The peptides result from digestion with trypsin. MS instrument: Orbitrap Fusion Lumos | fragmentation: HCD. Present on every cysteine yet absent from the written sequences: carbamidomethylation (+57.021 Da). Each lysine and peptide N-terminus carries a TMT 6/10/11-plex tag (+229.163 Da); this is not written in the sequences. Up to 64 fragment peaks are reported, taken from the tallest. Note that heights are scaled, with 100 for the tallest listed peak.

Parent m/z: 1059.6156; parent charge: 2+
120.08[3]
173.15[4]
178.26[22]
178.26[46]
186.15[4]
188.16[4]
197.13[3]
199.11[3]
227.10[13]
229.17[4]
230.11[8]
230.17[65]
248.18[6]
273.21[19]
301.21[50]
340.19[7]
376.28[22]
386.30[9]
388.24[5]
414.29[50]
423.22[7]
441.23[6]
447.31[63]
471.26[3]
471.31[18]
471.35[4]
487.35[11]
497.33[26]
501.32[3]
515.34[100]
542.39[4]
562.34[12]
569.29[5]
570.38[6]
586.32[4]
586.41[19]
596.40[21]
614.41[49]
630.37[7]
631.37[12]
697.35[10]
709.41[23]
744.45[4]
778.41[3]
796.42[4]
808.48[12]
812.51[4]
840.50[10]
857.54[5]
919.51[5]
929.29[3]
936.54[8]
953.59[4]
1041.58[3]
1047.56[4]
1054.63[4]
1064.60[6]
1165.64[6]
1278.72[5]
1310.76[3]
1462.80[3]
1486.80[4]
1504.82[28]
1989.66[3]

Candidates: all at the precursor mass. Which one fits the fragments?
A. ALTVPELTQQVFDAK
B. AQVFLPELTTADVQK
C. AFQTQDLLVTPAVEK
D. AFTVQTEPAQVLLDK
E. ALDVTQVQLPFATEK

Choose A, ALTVPELTQQVFDAK. Matched fragment ions of the b and y series: 18 for A, 2 for B, 2 for C, 2 for D and 4 for E.

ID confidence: 99%
Marked peaks: 120.08: imm. F; 197.13: internal VP; 199.11: internal PE-CO; 227.10: internal PE; 230.11: internal TQ; 230.17: intact tag; 273.21: a1; 301.21: b1; 340.19: internal PEL; 376.28: y1; 386.30: a2; 414.29: b2; 441.23: internal PELT; 447.31: y2; 471.26: internal LTQQ; 487.35: a3; 497.33: b3-H2O; 515.34: b3; 562.34: y3; 569.29: internal PELTQ; 586.41: a4; 596.40: b4-H2O; 614.41: b4; 697.35: internal PELTQQ; 709.41: y4; 808.48: y5; 812.51: a6; 840.50: b6; 919.51: y6-NH3; 936.54: y6; 953.59: b7; 1047.56: y7-NH3; 1054.63: b8; 1064.60: y7; 1165.64: y8; 1278.72: y9; 1310.76: b10; 1486.80: y11-H2O; 1504.82: y11